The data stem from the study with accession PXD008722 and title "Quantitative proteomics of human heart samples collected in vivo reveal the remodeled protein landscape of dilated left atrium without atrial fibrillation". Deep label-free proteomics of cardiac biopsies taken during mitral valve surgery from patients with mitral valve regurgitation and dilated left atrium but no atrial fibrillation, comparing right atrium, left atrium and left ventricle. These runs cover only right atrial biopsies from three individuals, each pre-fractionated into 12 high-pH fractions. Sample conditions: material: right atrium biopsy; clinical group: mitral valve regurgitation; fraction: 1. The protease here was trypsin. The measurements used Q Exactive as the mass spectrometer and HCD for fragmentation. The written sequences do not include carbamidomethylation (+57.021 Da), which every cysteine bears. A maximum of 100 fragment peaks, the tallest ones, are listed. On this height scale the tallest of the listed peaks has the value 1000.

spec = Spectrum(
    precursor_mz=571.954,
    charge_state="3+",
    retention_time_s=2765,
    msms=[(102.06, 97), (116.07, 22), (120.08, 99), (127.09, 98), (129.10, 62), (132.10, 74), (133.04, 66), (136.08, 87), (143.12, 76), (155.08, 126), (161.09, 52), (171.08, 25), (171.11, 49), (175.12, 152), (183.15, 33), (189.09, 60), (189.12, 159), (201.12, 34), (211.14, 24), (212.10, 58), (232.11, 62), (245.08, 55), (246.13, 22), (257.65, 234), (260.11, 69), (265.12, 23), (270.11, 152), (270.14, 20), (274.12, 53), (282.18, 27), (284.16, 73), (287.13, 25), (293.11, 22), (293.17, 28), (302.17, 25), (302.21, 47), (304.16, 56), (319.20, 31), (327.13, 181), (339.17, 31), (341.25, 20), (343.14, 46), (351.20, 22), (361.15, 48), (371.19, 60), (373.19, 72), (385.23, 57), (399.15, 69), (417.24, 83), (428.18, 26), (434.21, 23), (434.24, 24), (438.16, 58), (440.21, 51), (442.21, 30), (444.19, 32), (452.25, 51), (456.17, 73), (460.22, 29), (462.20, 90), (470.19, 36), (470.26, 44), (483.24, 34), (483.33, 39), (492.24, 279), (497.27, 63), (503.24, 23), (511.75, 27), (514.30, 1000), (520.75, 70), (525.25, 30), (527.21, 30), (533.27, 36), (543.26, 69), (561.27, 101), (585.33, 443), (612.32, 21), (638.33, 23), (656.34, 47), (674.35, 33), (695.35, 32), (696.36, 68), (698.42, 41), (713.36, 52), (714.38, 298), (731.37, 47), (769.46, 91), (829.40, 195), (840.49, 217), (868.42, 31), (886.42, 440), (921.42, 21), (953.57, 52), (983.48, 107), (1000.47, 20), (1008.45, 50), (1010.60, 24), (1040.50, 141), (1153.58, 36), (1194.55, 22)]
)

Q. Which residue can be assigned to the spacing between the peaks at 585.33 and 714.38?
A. Observed difference: 129.05. Matching residue: glutamate (E). Residue mass: 129.04.

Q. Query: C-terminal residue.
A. R (arginine).

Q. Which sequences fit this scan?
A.
* TSLCVLGPGDEAPLER, near certain

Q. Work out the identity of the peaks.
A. 102.06: imm E, 127.09: int(GP-28), 133.04: imm C(cam), 143.12: int(LG-28), 155.08: int(GP), 161.09: a_2, 171.08: b_2-18, 171.11: int(LG), 175.12: y_1, 183.15: int(PL-28), 189.09: b_2, 201.12: int(SL), 211.14: int(PL), 212.10: int(GPG), 232.11: int(CV-28), 245.08: int(DE), 246.13: int(LC-28), 257.65: y_4^2+, 260.11: int(CV), 270.11: int(PGD), 274.12: int(LC), 282.18: int(APL), 284.16: b_3-18, 287.13: y_2-17, 293.17: y_5^2+, 302.17: b_3, 304.16: y_2, 327.13: int(GPGD), 343.14: int(SLC-18), 361.15: int(SLC), 373.19: int(LCV), 399.15: int(PGDE), 417.24: y_3, 434.21: a_4, 444.19: b_4-18, 460.22: int(SLCV), 462.20: b_4, 470.19: int(PGDEA), 483.24: y_9-18^2+, 492.24: y_9^2+, 497.27: y_4-17, 511.75: y_10-18^2+, 514.30: y_4, 520.75: y_10^2+, 533.27: a_5, 543.26: b_5-18, 561.27: b_5, 585.33: y_5, 656.34: b_6-18, 674.35: b_6, 696.36: y_6-18, 713.36: b_7-18, 714.38: y_6, 731.37: b_7, 829.40: y_7, 868.42: y_8-18, 886.42: y_8, 983.48: y_9, 1000.47: b_10, 1040.50: y_10, 1153.58: y_11